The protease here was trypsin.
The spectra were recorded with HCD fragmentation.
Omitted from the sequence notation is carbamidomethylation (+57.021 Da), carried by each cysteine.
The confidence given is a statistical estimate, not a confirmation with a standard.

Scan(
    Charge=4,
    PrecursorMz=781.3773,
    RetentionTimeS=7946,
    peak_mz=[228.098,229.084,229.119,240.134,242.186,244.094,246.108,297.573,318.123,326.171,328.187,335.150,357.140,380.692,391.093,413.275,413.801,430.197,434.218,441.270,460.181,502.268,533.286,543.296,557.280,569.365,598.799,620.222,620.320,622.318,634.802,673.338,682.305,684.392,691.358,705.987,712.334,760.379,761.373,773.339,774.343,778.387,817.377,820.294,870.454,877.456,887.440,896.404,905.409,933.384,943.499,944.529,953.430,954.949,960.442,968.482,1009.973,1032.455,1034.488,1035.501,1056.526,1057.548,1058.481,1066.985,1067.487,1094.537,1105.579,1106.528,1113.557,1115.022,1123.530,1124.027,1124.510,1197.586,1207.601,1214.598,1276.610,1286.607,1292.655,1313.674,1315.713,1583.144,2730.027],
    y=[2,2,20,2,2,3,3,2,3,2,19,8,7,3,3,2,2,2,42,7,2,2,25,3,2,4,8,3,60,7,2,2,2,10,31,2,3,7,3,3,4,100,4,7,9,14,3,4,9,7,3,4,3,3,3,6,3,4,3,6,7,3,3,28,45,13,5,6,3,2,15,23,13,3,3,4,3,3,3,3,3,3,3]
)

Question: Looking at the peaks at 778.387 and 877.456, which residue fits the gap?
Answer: Gap 99.069: valine (V), residue mass 99.068.

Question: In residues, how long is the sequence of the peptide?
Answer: It contains 27 residues.

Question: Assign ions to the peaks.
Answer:
228.098: internal SAS-H2O
229.119: b2
242.186: internal LK
246.108: internal SAS
318.123: y2-NH3
328.187: b3
335.150: y2
380.692: y7-H2O²⁺
391.093: internal CDD
413.275: a4
434.218: y3
441.270: b4
533.286: y4
543.296: internal KWDL
557.280: b10²⁺
569.365: b5
598.799: b11-H2O²⁺
620.320: y5
673.338: y6-H2O
684.392: b6
691.358: y6
760.379: y7-H2O
778.387: y7
870.454: b8
877.456: y8
896.404: y15-H2O²⁺
905.409: y15²⁺
954.949: y16²⁺
1056.526: b9
1058.481: b18-NH3²⁺
1066.985: b18²⁺
1067.487: b18²⁺+i
1105.579: y10
1113.557: b10
1115.022: b19-NH3²⁺
1123.530: b19²⁺
1124.027: b19²⁺+i
1197.586: b11-NH3
1214.598: b11
1286.607: b23-H2O²⁺
1313.674: b12

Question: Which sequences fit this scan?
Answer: VEVLKN(deam)GEWGTVCDDKWDLVSASVVCR 99%

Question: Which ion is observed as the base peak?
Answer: At m/z 778.387: y7, corresponding to the last 7 residues (SASVVCR), charge 1+.

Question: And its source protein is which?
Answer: Lysyl oxidase homolog 2 (LOXL2, Q9Y4K0), residues 339 to 365.